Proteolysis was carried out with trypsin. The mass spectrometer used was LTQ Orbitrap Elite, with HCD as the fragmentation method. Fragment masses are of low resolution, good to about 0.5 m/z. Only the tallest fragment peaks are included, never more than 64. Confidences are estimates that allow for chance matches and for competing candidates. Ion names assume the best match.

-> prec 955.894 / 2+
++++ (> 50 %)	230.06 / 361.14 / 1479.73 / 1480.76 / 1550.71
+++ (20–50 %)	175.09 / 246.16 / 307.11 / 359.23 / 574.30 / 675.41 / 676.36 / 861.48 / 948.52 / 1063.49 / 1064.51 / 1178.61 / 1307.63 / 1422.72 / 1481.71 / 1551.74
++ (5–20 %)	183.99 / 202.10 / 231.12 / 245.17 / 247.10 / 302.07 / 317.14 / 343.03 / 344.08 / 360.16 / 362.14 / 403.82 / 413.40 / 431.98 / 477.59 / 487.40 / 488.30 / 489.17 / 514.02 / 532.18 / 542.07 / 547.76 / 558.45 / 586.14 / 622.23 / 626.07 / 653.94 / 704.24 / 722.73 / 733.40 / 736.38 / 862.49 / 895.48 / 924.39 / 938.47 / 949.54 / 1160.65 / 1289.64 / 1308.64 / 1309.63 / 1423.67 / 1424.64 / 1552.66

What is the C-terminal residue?
Arginine, R.

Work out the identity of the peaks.
y1 +R 175.09, y2 +A 246.16, y3 +L 359.23, y4 +Q 487.40, y5 +S 574.30, y6 +T 675.41, y7 +W 861.48, y8 +S 948.52, y9 +D 1063.49, y10 +D 1178.61, y11 +E 1307.63, y12 +D 1422.72, y13 +G 1479.73, y14 +A 1550.71, b2 +ND 230.06, b3 +M 361.14, b5 +AG 489.17, b7 +DE 733.40, y10-H2O 1160.65, y11-H2O 1289.64, b3-H2O 343.03, b3-NH3 344.08, b6-H2O 586.14, a2 202.10, y3 isotope 360.16, b3 isotope 362.14, y6 isotope 676.36, y7 isotope 862.49, y8 isotope 949.54, y11 isotope 1308.64, y12 isotope 1423.67, y13 isotope 1480.76, y14 isotope 1551.74

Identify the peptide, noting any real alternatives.
NDMAGDEDDSWTSQLAR
Certainty: firm
Other contenders: none found

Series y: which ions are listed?
y1, y2, y3, y4, y5, y6, y7, y8, y9, y10, y11, y12, y13 and y14.

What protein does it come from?
Sirohydrochlorin cobaltochelatase CbiKP (cbiKp, Q72EC8, Nitratidesulfovibrio vulgaris), residues 247 to 263.